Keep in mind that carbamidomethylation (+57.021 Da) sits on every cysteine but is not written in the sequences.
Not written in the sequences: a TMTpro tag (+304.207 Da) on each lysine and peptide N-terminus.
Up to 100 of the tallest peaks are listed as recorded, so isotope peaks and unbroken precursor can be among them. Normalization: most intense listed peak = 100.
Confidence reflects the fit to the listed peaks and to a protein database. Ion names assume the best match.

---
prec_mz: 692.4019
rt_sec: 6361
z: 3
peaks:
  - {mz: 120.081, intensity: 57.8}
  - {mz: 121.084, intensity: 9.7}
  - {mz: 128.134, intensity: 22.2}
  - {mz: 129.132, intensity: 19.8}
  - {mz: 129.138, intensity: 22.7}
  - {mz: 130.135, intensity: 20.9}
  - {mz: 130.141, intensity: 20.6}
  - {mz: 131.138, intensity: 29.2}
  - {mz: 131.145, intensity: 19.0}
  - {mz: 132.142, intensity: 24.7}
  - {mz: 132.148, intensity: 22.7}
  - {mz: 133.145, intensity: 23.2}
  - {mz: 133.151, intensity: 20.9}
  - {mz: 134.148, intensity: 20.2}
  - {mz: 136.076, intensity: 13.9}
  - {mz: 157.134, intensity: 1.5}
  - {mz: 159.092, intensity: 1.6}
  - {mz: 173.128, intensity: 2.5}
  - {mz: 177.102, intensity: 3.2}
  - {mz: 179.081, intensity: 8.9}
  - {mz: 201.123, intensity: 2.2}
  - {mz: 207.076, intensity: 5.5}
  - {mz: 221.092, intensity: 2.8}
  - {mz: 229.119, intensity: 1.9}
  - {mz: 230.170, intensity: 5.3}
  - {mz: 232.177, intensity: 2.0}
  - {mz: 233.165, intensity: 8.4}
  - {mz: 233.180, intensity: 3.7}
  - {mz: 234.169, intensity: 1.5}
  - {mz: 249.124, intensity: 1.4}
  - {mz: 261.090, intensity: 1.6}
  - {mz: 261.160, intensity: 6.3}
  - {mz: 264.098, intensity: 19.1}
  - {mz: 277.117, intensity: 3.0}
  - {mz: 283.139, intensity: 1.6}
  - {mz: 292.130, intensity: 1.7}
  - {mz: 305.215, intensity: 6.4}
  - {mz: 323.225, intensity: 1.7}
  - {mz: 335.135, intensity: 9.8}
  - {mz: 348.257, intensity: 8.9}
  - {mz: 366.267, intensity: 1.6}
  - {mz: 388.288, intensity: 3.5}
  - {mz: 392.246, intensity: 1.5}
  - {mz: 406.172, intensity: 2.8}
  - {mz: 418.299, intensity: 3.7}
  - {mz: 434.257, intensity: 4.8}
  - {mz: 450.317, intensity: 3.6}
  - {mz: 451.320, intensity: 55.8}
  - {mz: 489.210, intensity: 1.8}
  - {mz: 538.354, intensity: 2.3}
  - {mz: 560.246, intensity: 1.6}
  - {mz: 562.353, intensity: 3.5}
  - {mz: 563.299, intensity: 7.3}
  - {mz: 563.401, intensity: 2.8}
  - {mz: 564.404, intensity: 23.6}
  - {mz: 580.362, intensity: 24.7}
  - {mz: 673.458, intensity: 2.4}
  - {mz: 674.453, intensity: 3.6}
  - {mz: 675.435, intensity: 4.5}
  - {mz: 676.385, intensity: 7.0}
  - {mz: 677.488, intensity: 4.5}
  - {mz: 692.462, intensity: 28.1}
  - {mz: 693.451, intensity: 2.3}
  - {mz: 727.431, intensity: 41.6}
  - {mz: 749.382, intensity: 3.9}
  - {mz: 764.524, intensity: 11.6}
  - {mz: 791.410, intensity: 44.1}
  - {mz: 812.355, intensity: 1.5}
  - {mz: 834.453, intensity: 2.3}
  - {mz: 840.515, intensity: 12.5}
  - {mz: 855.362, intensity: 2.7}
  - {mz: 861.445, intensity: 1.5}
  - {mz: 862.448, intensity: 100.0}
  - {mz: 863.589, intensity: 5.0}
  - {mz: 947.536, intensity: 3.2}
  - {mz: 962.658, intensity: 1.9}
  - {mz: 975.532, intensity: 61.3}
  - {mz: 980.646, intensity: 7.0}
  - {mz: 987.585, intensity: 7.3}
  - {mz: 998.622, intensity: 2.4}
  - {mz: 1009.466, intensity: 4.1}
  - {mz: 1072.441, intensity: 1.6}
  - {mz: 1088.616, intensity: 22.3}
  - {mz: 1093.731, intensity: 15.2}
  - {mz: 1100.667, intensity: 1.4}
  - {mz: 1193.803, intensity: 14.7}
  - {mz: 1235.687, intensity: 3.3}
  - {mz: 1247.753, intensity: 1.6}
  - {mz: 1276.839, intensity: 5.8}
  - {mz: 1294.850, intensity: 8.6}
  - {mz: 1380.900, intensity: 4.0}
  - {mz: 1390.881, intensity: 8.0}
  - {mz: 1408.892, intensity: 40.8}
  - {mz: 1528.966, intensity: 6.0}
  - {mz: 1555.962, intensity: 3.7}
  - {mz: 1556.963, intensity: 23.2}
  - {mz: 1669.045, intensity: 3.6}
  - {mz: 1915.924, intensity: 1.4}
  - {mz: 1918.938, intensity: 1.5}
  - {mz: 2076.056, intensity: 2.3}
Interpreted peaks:
b5: 862.448
b6: 975.532
imm F: 120.081
y1: 451.320
b4: 791.410
y3: 727.431
reporter ion: 131.138
y2: 580.362
reporter ion: 132.142
reporter ion: 133.145
reporter ion: 129.138
reporter ion: 132.148
b7: 1088.616
reporter ion: 128.134
reporter ion: 133.151
reporter ion: 130.135
reporter ion: 130.141
reporter ion: 134.148
reporter ion: 129.132
reporter ion: 131.145
y4: 840.515
imm F M+1: 121.084
int(LF-CO): 233.165
y5: 987.585
b2: 563.299
b3: 676.385
whole tag: 305.215
int(LF): 261.160
b1: 434.257
y2-H2O: 562.353
b8: 1235.687
a6: 947.536
int(FE): 277.117
a5: 834.453
int(LD-CO): 201.123
int(LD): 229.119
int(LF-CO) M+1: 234.169
y6: 1100.667
int(FE-CO): 249.124
Likeliest peptide: EELDAILFIFEK, 99%
Mods: only the fixed ones
Molecular formula: C86[13C]14H157N15[15N]4O27
Intensity explained: 67%
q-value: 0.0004

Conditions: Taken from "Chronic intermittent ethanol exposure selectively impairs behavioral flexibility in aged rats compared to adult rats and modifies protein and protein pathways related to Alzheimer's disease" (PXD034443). The sample originates from Rattus norvegicus. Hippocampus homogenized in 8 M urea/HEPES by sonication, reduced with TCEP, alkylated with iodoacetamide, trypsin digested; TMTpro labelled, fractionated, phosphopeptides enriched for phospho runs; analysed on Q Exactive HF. Sample conditions: material: hippocampus; time: aged (70 weeks old at start); tmt mix: ethanol gavage and water gavage rats; fraction: 6. Digestion protease: trypsin. MS/MS acquired on Q Exactive HF.